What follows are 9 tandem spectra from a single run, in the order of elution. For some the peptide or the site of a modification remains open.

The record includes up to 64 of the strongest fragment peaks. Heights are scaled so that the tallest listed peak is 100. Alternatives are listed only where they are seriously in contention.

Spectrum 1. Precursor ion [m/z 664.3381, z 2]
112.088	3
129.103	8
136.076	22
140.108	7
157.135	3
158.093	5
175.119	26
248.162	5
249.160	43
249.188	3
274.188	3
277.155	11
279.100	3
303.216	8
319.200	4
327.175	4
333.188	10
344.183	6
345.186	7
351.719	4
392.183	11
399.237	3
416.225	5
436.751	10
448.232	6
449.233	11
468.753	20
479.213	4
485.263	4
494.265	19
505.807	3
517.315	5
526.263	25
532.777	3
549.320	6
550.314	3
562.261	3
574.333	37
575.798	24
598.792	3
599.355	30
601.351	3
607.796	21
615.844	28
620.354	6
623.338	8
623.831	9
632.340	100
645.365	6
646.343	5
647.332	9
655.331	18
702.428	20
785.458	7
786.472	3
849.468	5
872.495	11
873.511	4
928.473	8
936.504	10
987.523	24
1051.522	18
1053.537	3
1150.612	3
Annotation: y1 175.119; y3 333.188; y4 517.315; y5 574.333; y6 702.428; y6^2+ 351.719; y7 849.468; y8 936.504; y8^2+ 468.753; y9 1051.522; y9^2+ 526.263; y10^2+ 607.796; b2 277.155; b3 392.183; b4 479.213; y1-NH3 158.093; y7-H2O^2+ 416.225; y8-CH4SO 872.495; y8-CH4SO^2+ 436.751; y9-CH4SO 987.523; y9-CH4SO^2+ 494.265; y10-CH4SO^2+ 575.798; y10-H2O^2+ 598.792; a2 249.160; parent-CH4SO^2+ 632.340; parent-H2O^2+ 655.331; internal YD 279.100; Imm-R-NH3 112.088; Imm-Y 136.076
Ranked matches: {"LYDSM(ox)KGK(prop)GTR": "highly likely"}
Calculated monoisotopic mass: 1326.6602 Da
Intensity explained: 69%
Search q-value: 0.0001
Residues the ladder does not order: G9-T10

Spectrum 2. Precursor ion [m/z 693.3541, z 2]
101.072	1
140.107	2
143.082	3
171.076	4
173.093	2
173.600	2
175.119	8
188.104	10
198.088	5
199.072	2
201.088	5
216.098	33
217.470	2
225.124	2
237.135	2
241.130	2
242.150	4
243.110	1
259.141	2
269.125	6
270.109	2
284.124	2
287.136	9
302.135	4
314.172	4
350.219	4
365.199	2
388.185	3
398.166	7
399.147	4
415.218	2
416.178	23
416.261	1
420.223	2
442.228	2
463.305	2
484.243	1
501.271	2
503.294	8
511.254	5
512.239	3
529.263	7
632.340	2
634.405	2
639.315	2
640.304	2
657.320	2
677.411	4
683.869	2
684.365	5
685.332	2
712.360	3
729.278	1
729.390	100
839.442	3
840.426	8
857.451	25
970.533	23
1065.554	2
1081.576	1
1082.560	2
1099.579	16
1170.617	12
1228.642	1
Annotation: y1 175.119; y3 416.261; y4 503.294; y5 632.340; y6 729.390; y6^2+ 365.199; y7 857.451; y8 970.533; y9 1099.579; y10 1170.617; b2 216.098; b3 287.136; b4 416.178; b5 529.263; b6 657.320; y6-NH3 712.360; y7-H2O 839.442; y7-NH3 840.426; y7-H2O^2+ 420.223; y9-H2O 1081.576; y9-NH3 1082.560; b2-H2O 198.088; b2-NH3 199.072; b3-H2O 269.125; b3-NH3 270.109; b4-H2O 398.166; b4-NH3 399.147; b5-H2O 511.254; b5-NH3 512.239; b6-H2O 639.315; a2 188.104; a3 259.141; a4 388.185; a5 501.271; internal TA 173.093; internal AE 201.088; internal LQ 242.150; internal TAE-H2O 284.124; internal TAE 302.135; internal AEL 314.172; internal TAEL 415.218; internal AELQ 442.228; Imm-Q 101.072
Ranked matches: {"NTAELQPESGK(prop)R": "highly likely"}
Calculated monoisotopic mass: 1384.6947 Da
Intensity explained: 88%
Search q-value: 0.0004
Residues the ladder does not order: N1-T2, G10-K11

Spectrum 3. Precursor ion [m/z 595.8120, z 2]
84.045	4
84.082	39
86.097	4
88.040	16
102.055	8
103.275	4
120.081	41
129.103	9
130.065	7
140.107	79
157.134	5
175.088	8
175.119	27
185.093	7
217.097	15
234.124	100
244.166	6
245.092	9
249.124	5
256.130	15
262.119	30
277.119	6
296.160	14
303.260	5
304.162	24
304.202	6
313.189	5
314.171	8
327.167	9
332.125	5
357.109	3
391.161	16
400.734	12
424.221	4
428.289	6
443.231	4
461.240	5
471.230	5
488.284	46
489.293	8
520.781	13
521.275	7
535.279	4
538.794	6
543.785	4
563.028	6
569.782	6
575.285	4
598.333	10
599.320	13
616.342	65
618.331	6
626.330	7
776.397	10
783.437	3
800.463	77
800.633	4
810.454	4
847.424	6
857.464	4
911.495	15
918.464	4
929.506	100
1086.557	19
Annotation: y1 175.119; y2 304.162; y3 488.284; y4 616.342; y5 800.463; y5^2+ 400.734; y6 929.506; y7^2+ 538.794; b2 262.119; b3 391.161; b4 575.285; y4-H2O 598.333; y4-NH3 599.320; y5-NH3 783.437; y6-H2O 911.495; b2-NH3 245.092; a2 234.124; internal FE-CO 249.124; internal FE 277.119; internal EK(prop)-H2O 296.160; internal K(prop)Q 313.189; internal EK(prop) 314.171; internal FEK(prop)-H2O 443.231; internal FEK(prop) 461.240; Imm-E-H2O 84.045; Imm-E 102.055; Imm-F 120.081
Ranked matches: {"NFEK(prop)QK(prop)ER": "highly likely"}
Calculated monoisotopic mass: 1189.6091 Da
Intensity explained: 64%
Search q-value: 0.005
Residues the ladder does not order: none

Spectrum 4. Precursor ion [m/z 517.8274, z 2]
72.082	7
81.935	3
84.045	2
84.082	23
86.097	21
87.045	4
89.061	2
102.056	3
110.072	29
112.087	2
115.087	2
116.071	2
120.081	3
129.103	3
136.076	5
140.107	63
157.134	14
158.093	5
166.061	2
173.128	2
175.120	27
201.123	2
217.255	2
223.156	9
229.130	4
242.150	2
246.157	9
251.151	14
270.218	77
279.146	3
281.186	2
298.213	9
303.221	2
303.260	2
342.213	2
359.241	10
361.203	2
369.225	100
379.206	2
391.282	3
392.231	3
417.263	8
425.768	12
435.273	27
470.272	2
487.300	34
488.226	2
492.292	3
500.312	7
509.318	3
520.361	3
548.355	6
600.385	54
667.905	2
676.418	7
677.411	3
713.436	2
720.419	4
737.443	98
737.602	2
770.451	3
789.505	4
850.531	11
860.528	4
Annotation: y1 175.120; y2 246.157; y3 359.241; y4 487.300; y5 600.385; y6 737.443; y6^2+ 369.225; y7 850.531; y7^2+ 425.768; b2 298.213; b3 435.273; b4 548.355; b5 676.418; b6 789.505; y1-NH3 158.093; y2-NH3 229.130; y3-NH3 342.213; y4-NH3 470.272; y6-NH3 720.419; b2-NH3 281.186; b3-H2O 417.263; a1 157.134; a2 270.218; a4 520.361; parent-NH3^2+ 509.318; internal IH-CO 223.156; internal LQ 242.150; internal IH 251.151; internal IHLQ 492.292; Imm-Q-NH3 84.045; Imm-L/I 86.097; Imm-H 110.072; Imm-R-NH3 112.087
Ranked matches: {"K(prop)IHLQIAR": "highly likely", "(prop)-KIHLQIAR": "less likely"}
The fragments leave the site open.
Calculated monoisotopic mass: 1033.6396 Da
Intensity explained: 79%
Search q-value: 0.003
Residues the ladder does not order: none

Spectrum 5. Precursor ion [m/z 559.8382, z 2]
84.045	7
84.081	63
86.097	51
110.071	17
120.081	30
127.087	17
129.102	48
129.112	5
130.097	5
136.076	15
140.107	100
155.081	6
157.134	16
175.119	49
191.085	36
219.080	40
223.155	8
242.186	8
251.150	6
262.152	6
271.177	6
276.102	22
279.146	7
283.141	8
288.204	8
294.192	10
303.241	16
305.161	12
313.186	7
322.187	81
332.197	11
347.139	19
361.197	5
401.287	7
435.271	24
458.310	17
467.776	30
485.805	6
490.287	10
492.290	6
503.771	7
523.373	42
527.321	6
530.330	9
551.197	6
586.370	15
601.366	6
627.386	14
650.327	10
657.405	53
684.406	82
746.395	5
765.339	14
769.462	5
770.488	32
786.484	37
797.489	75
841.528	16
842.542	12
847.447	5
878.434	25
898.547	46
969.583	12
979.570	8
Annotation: y1 175.119; y4 530.330; y5 627.386; y6 684.406; y7 797.489; y8^2+ 467.776; b2 322.187; b3 435.271; b4 492.290; b2-NH3 305.161; a1 157.134; a2 294.192; Imm-E-H2O 84.045; Imm-L/I 86.097; Imm-H 110.071; Imm-R 129.112
Ranked matches: {"K(prop)HIGPLLER": "highly likely"}
Calculated monoisotopic mass: 1117.6608 Da
Intensity explained: 35%
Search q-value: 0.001
Residues the ladder does not order: L6-E8

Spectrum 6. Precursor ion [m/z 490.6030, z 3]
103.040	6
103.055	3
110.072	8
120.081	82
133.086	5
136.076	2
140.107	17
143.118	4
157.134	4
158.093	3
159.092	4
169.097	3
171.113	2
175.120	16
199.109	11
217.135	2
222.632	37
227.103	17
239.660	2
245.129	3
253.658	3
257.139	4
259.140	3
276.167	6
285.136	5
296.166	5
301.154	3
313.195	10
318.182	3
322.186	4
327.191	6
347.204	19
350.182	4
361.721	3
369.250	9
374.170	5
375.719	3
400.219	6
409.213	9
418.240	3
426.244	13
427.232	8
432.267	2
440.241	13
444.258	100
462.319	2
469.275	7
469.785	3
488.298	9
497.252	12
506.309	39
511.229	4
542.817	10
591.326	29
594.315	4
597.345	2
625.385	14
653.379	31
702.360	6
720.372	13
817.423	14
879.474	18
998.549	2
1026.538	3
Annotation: y1 175.120; y2 276.167; y3 347.204; y4 444.258; y4^2+ 222.632; y5 591.326; y5^2+ 296.166; y6 720.372; y7 817.423; y7^2+ 409.213; b2 369.250; b3 506.309; b3^2+ 253.658; b4 653.379; b4^2+ 327.191; b5^2+ 375.719; b6 879.474; b6^2+ 440.241; b7 1026.538; y1-NH3 158.093; y2-NH3 259.140; y4-H2O 426.244; y4-NH3 427.232; y6-H2O 702.360; b3-H2O 488.298; a1 157.134; a4 625.385; a7 998.549; internal PA 169.097; internal PE-CO 199.109; internal FP-CO 217.135; internal PE 227.103; internal FP 245.129; internal HF-CO 257.139; internal HF 285.136; internal K(prop)H 322.186; internal FPE 374.170; internal HFPE 511.229; Imm-H 110.072; Imm-F 120.081
Ranked matches: {"K(prop)K(prop)HFPEFPATR": "about even", "(prop)-KK(prop)HFPEFPATR": "less likely"}
The fragments leave the site open.

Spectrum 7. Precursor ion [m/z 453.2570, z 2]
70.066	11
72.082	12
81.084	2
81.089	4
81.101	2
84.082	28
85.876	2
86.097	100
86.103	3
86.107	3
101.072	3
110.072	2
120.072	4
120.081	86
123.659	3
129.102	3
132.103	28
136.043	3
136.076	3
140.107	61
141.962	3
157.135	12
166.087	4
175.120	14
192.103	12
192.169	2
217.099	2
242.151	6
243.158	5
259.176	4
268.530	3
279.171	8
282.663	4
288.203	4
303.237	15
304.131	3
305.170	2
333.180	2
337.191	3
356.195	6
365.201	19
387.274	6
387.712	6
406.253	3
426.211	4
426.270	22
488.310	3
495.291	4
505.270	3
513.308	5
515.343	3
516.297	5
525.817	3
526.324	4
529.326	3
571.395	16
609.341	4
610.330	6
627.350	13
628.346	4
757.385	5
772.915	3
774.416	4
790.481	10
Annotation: y1 132.103; y2 279.171; b2 242.151; b3 426.270; b4 513.308; b5 627.350; b6 774.416; b6^2+ 387.712; b4-H2O 495.291; b5-H2O 609.341; b5-NH3 610.330; b5-H2O^2+ 305.170; b6-NH3 757.385; a1 157.135; Imm-L/I 86.097; Imm-F 120.081
Ranked matches: {"K(prop)GK(prop)SNFL": "more likely than not", "(prop)-KGK(prop)SNFL": "less likely"}
The fragments leave the site open.

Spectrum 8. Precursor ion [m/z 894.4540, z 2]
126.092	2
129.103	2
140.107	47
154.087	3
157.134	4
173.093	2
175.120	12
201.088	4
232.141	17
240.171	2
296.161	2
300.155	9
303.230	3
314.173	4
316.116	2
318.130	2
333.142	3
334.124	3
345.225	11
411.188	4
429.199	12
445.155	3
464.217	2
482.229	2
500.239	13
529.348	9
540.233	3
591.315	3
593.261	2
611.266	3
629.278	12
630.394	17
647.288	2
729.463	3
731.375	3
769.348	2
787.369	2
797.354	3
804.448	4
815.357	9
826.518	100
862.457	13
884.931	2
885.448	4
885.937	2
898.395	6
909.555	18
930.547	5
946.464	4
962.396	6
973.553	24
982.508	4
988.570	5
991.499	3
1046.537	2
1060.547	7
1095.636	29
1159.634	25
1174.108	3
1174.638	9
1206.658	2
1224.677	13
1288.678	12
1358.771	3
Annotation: y1 175.120; y2 232.141; y3 345.225; y4 529.348; y5 630.394; y6 729.463; y7 826.518; y8 973.553; y9 1159.634; y10 1288.678; b2 201.088; b3 316.116; b4 500.239; b5 629.278; b6 815.357; b7 962.396; y8-CH4SO 909.555; y9-CH4SO 1095.636; y10-CH4SO 1224.677; b4-H2O 482.229; b5-H2O 611.266; b6-H2O 797.354; b7-CH4SO 898.395; a2 173.093; a6 787.369; parent-CH4SO^2+ 862.457; parent-H2O^2+ 885.448; parent-NH3^2+ 885.937; internal K(prop)E-H2O 296.161; internal DK(prop) 300.155; internal K(prop)E 314.173; internal WM(ox) 334.124; internal EDK(prop)-H2O 411.188; internal EDK(prop) 429.199; internal K(prop)EWM(ox) 647.288
Ranked matches: {"AEDK(prop)EWM(ox)PVTK(prop)LGR": "highly likely"}
Calculated monoisotopic mass: 1786.8924 Da
Intensity explained: 75%
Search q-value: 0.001
Residues the ladder does not order: A1-E2

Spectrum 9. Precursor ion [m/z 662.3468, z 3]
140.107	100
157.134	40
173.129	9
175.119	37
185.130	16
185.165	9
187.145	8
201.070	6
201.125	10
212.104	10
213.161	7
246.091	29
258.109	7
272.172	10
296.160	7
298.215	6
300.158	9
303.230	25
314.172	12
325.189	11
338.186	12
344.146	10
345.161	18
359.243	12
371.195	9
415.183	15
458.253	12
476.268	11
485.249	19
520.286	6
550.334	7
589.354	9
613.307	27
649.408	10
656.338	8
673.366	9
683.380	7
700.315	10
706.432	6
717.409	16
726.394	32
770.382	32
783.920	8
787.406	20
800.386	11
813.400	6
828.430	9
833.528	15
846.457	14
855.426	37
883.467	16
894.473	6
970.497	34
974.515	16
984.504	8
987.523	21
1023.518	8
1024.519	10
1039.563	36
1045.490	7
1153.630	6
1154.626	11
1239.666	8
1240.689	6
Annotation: y1 175.119; y2 338.186; y3 485.249; y4 613.307; y5 726.394; y6 855.426; y7 1039.563; y7^2+ 520.286; y9 1239.666; b2 185.130; b3 300.158; b4 415.183; a2 157.134; internal LDD 344.146; internal ELQ 371.195
Ranked matches: {"ALDDISESIK(prop)ELQFYR with an M+2 precursor": "highly likely"}
Calculated monoisotopic mass: 1981.9997 Da
Intensity explained: 32%
Residues the ladder does not order: A1-L2, I5-E7, S8-I9

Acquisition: The sample was sourced from Homo sapiens. Conditions of this sample: strain: U2OS; material: cells (histone gel bands from total extract). Enzyme used for proteolysis: trypsin. Spectra from Q Exactive HF, fragmentation method HCD.